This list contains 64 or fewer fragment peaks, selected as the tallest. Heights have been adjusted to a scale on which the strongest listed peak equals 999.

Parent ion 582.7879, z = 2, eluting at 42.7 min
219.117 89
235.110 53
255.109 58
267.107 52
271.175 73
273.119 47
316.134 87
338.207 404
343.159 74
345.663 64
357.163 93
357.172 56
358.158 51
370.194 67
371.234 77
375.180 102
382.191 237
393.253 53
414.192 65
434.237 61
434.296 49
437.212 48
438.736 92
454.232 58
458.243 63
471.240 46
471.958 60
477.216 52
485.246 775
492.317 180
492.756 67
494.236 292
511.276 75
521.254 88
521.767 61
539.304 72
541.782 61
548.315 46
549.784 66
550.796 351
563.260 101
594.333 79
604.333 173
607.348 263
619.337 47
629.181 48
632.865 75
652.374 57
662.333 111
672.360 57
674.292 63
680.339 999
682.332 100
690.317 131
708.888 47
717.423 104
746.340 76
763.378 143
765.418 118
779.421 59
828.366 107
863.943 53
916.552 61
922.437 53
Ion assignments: 437.212 y3 +FDR; 494.236 y4 +G; 680.339 y6 +VS; 414.192 y7(2+) +M[Oxidation]; 338.207 b3 +[Gln->pyro-Glu]-QLL; 485.246 b4 +M[Oxidation]; 273.119 y2-17; 477.216 y4-17; 563.260 y5-18; 662.333 y6-18; 763.378 y7-64; 382.191 y7-64(2+); 922.437 y8-18; 607.348 b6-64; 550.796 precursor-64(2+)
Candidates:
1. [Gln->pyro-Glu]-QLLM[Oxidation]VSGFDR (prob. 90%)
Precursor mass error: -2.8 ppm | Share of listed intensity explained: 52% | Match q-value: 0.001 | Protein's organism: Caulobacter vibrioides | Precursor neutral mass: 1163.561 Da

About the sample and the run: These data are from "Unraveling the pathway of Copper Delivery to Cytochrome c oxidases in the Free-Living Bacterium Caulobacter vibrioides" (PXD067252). Sampled organism(s): Caulobacter vibrioides NA1000. Recorded for this sample: strain: NA1000; material: whole cells. Proteins were subjected to digestion with trypsin. Data were collected on timsTOF Pro.